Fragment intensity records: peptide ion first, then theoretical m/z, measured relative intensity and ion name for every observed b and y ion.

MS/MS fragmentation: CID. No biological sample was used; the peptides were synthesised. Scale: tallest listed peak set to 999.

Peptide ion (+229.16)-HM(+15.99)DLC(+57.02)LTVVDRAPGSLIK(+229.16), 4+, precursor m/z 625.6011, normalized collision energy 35
245.18 = 20 [y2(2+)]
301.73 = 10 [y3(2+)]
315.15 = 70 [b3(2+)]
345.24 = 10 [y4(2+)]
357.57 = 50 [y8(3+)]
367.23 = 20 [b1]
371.69 = 70 [b4(2+)]
376.28 = 250 [y1]
422.28 = 60 [y6(2+)]
451.71 = 360 [b5(2+)]
457.80 = 20 [y7(2+)]
489.36 = 260 [y2]
495.64 = 20 [y12(3+)]
508.25 = 230 [b6(2+)]
514.26 = 10 [b2]
529.27 = 20 [b11(3+)]
533.33 = 20 [y13(3+)]
535.85 = 70 [y8(2+)]
552.95 = 30 [b12(3+)]
558.77 = 180 [b7(2+)]
585.30 = 60 [b13(3+)]
586.68 = 40 [y14(3+)]
593.36 = 260 [y9(2+)]
602.44 = 50 [y3]
604.31 = 80 [b14(3+)]
608.31 = 80 [b8(2+)]
629.29 = 20 [b3]
633.32 = 70 [b15(3+)]
642.90 = 999 [y10(2+)]
657.84 = 50 [b9(2+)]
662.71 = 10 [y16(3+)]
671.01 = 90 [b16(3+)]
689.48 = 20 [y4]
692.43 = 470 [y11(2+)]
708.71 = 60 [b17(3+)]
711.73 = 10 [y17(3+)]
715.35 = 30 [b10(2+)]
742.38 = 80 [b4]
742.95 = 669 [y12(2+)]
746.50 = 20 [y5]
793.41 = 30 [b11(2+)]
799.50 = 270 [y13(2+)]
828.92 = 180 [b12(2+)]
843.55 = 30 [y6]
879.51 = 140 [y14(2+)]
902.41 = 40 [b5]
905.96 = 20 [b14(2+)]
949.48 = 100 [b15(2+)]
1006.02 = 180 [b16(2+)]
1015.49 = 30 [b6]

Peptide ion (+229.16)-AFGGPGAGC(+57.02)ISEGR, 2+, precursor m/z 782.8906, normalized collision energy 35
232.14 = 140 [y2]
301.21 = 420 [b1]
361.18 = 40 [y3]
448.22 = 460 [y4]
502.23 = 50 [y10(2+)]
505.30 = 310 [b3]
530.75 = 20 [y11(2+)]
561.30 = 100 [y5]
562.32 = 490 [b4]
632.79 = 10 [y13(2+)]
659.37 = 30 [b5]
716.39 = 280 [b6]
721.33 = 60 [y6]
778.35 = 60 [y7]
787.43 = 100 [b7]
844.45 = 130 [b8]
849.39 = 100 [y8]
906.41 = 80 [y9]
1003.46 = 470 [y10]
1004.48 = 410 [b9]
1060.48 = 360 [y11]
1117.57 = 999 [b10]
1204.60 = 120 [b11]
1264.57 = 709 [y13]
1333.64 = 440 [b12]
1390.66 = 140 [b13]

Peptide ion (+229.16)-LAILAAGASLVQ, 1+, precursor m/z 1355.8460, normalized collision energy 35
414.29 = 80 [b2]
527.38 = 190 [b3]
640.46 = 280 [b4]
711.50 = 380 [b5]
782.53 = 410 [b6]
839.56 = 320 [b7]
910.59 = 619 [b8]
997.62 = 400 [b9]
1110.71 = 120 [b10]
1209.78 = 999 [b11]

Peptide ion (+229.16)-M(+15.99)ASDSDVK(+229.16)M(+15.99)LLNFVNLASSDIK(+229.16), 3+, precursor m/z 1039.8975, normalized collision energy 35
376.28 = 400 [y1]
489.36 = 999 [y2]
650.30 = 200 [b4]
691.42 = 200 [y4]
778.45 = 799 [y5]
841.45 = 400 [b11(2+)]
849.49 = 799 [y6]
852.36 = 599 [b6]
962.57 = 200 [y7]
972.00 = 400 [b13(2+)]
1021.54 = 799 [b14(2+)]
1076.61 = 799 [y8]
1078.56 = 400 [b15(2+)]
1133.67 = 799 [y16(2+)]
1135.10 = 599 [b16(2+)]
1170.62 = 599 [b17(2+)]
1175.68 = 400 [y9]
1214.14 = 200 [b18(2+)]
1234.70 = 799 [y18(2+)]
1315.17 = 999 [b20(2+)]
1322.75 = 200 [y10]
1371.71 = 599 [b21(2+)]
1436.79 = 400 [y11]

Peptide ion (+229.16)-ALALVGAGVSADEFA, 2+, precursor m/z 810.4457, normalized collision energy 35
301.21 = 40 [b1]
366.17 = 10 [y3]
414.29 = 70 [b2]
481.19 = 20 [y4]
485.33 = 130 [b3]
552.23 = 30 [y5]
598.41 = 220 [b4]
639.26 = 370 [y6]
697.48 = 899 [b5]
738.33 = 60 [y7]
754.50 = 120 [b6]
795.35 = 210 [y8]
825.54 = 450 [b7]
866.39 = 50 [y9]
882.56 = 120 [b8]
923.41 = 569 [y10]
981.63 = 999 [b9]
1022.48 = 140 [y11]
1068.66 = 100 [b10]
1135.56 = 100 [y12]
1139.70 = 90 [b11]
1206.60 = 40 [y13]
1254.73 = 40 [b12]
1319.68 = 30 [y14]
1383.77 = 110 [b13]